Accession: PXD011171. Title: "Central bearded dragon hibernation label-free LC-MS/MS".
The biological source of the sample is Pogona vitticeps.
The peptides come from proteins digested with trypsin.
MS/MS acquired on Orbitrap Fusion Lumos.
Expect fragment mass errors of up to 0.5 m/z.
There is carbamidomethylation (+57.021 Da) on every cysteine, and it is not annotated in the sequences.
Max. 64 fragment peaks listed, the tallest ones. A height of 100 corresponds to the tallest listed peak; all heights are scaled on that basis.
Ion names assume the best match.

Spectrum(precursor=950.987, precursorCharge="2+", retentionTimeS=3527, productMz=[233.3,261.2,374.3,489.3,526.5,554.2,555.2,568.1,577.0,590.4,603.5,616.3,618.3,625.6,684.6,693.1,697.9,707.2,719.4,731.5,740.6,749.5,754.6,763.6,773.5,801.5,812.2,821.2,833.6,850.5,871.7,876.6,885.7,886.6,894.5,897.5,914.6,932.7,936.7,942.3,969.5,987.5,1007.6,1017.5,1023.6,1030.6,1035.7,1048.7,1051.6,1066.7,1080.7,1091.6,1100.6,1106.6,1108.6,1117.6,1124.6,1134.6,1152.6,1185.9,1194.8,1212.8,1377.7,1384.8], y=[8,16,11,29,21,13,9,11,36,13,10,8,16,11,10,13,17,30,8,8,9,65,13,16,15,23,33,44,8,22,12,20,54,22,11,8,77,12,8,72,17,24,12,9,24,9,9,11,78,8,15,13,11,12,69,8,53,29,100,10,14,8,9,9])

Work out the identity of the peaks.
1152.6 b11 | 1051.6 b10 | 914.6 b9 | 942.3 precursor-H2O^2 | 749.5 y6 | 885.7 b16^2 | 821.2 b15^2 | 577.0 b11^2 | 707.2 b13^2 | 489.3 y4 | 1134.6 b11-H2O | 987.5 y8 | 1023.6 a10 | 801.5 b8 | 850.5 y7 | 526.5 b10^2 | 969.5 y8-H2O | 763.6 b14^2 | 261.2 y2 | 773.5 a8 | 693.1 y12^2 | 1100.6 y9 | 1384.8 y12 | 897.5 b9-NH3 | 731.5 y6-H2O

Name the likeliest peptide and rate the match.
SMAARGNLIHTPYLDEL
Confidence in the match: confident
Alternatives: none close

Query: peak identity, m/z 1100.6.
Assignment for m/z 1100.6: y9, i.e. the last 9 residues (IHTPYLDEL), charge 1+.

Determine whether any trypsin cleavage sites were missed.
Missed after R5; count 1.